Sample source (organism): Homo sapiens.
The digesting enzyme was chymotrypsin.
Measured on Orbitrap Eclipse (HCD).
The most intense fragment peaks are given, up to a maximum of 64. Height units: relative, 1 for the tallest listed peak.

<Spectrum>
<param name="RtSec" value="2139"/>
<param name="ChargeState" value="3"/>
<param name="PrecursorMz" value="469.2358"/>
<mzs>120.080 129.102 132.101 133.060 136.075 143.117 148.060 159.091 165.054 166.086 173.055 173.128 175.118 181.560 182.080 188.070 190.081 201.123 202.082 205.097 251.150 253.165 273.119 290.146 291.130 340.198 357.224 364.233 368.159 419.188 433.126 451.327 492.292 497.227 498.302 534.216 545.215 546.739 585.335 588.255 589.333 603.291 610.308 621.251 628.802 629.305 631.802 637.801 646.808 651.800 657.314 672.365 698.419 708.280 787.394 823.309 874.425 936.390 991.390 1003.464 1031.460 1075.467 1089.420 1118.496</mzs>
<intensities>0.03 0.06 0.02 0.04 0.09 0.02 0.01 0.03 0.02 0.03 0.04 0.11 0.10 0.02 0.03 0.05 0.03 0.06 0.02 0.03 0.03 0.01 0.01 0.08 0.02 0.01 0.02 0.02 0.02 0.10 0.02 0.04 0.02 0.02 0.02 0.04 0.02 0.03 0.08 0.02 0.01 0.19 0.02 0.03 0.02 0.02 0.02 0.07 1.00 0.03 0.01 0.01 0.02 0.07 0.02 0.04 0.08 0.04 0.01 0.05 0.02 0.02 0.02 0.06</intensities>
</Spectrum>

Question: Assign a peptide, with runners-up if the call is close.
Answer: ISLRIDSSDEDR, confident, 98%

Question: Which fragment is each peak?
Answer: 646.808 -> y_11++, 603.291 -> y_10++, 173.128 -> a_2, 419.188 -> y_3, 175.118 -> y_1, 290.146 -> y_2, 708.280 -> y_6, 637.801 -> y_11-H2O++, 201.123 -> b_2, 936.390 -> y_8, 534.216 -> y_4, 823.309 -> y_7, 621.251 -> y_5, 357.224 -> internal SLR, 1075.467 -> y_9-NH3, 498.302 -> internal LRID, 698.419 -> b_6, 273.119 -> y_2-NH3

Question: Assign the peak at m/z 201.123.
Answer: m/z 201.123 is due to b_2, that is, the first 2 residues (IS), charge 1+.

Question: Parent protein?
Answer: Synaptojanin-1 (SYNJ1, O43426), residues 104 to 115.